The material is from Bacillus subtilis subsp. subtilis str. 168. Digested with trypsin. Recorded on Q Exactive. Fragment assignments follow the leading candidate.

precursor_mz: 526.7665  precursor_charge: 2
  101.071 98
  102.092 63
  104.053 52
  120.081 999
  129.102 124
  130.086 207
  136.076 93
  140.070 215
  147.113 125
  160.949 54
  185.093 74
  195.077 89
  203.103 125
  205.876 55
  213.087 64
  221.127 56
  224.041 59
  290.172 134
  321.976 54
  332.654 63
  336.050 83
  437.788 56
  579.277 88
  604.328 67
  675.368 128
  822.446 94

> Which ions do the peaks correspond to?
imm(F): 120.081
y1-NH3+: 130.086
y2+: 290.172
y6+: 675.368
y1+: 147.113
a2+: 203.103
y1-H2O+: 129.102
imm(Q): 101.071
y7+: 822.446
y5+: 604.328
b2-H2O+: 213.087

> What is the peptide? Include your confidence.
ETFASQVE[Methyl]K (very likely)

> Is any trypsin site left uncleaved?
No site was missed.